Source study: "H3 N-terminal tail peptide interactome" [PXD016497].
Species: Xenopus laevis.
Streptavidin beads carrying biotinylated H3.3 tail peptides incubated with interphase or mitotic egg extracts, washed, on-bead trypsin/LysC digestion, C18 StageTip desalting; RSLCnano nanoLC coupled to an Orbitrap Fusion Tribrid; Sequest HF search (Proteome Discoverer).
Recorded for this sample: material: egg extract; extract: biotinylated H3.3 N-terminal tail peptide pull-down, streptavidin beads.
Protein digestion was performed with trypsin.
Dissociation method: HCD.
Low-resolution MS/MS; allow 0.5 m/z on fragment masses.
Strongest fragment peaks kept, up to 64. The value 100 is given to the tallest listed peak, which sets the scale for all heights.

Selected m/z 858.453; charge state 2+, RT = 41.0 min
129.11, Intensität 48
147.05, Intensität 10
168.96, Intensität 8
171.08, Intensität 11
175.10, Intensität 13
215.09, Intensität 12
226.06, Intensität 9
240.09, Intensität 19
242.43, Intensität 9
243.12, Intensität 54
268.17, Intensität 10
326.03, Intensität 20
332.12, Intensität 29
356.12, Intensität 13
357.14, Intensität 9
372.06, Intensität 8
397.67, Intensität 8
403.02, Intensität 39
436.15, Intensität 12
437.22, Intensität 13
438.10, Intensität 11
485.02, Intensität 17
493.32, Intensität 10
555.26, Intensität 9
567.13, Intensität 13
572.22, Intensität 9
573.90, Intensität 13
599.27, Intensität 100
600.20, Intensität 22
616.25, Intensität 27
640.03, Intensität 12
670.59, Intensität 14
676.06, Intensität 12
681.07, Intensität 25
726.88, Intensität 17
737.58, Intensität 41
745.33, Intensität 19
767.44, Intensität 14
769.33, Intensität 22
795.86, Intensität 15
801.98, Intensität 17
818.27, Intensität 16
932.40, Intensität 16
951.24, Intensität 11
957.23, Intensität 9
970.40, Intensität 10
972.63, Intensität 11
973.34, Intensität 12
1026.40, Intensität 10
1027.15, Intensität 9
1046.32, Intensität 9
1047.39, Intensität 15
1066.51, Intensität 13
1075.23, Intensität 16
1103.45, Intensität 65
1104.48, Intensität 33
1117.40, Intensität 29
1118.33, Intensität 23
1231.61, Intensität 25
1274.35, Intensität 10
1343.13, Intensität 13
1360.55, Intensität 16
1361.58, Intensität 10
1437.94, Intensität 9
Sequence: IELEKGNDAFPVAGQK 99%
Molecular formula: C76H122N20O25
Matched intensity: 60%
Bonds covered: 12 of 15
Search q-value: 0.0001
Neutral mass: 1714.891 Da
Fragment matches:
  147.05 y_1
  332.12 y_3
  403.02 y_4
  599.27 y_6
  932.40 y_9
  1046.32 y_10
  1103.45 y_11
  1231.61 y_12
  616.25 y_12^2
  1360.55 y_13
  681.07 y_13^2
  737.58 y_14^2
  801.98 y_15^2
  243.12 b_2
  356.12 b_3
  485.02 b_4
  970.40 b_9
  1117.40 b_10
  129.11 y_1-H2O
  767.44 b_7-NH3
  215.09 a_2
  600.20 y_6+i
  1104.48 y_11+i
  1118.33 b_10+i
  1361.58 y_13+i